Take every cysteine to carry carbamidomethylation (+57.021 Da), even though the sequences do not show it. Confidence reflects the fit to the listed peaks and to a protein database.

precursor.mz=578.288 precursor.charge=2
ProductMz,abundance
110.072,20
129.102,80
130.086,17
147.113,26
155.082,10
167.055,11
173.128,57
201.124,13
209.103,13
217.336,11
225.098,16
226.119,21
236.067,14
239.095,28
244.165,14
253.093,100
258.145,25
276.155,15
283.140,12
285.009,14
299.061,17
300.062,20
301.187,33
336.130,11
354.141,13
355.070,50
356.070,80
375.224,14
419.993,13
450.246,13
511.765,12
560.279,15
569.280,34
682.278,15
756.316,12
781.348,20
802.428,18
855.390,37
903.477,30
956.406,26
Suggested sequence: DHTAEQVVEK (99%)
Molecular formula: C48H78N14O19; Calculated mass: 1154.5568 Da; Matched intensity: 47%
Ion assignments: 147.113: y(1); 276.155: y(2); 375.224: y(3); 802.428: y(7); 903.477: y(8); 253.093: b(2); 354.141: b(3); 682.278: b(6); 781.348: b(7); 129.102: y(1)-H2O; 130.086: y(1)-NH3; 258.145: y(2)-H2O; 511.765: y(9)-H2O(2+); 336.130: b(3)-H2O; 225.098: a(2); 569.280: parent-H2O(2+); 110.072: H immonium

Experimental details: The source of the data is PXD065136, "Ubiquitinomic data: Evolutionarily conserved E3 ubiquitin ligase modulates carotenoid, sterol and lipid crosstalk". This one is from Phaffia rhodozyma. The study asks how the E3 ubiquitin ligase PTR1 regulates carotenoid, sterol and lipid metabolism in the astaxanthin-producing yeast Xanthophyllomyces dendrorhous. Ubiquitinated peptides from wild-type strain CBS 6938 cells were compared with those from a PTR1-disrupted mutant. Conditions of this sample: strain: CBS 6938; material: cells; time: 12 h culture; extract: K-ε-GG ubiquitin remnant peptide enrichment. The peptides come from proteins digested with trypsin. Spectra from Q Exactive HF-X, fragmentation method HCD.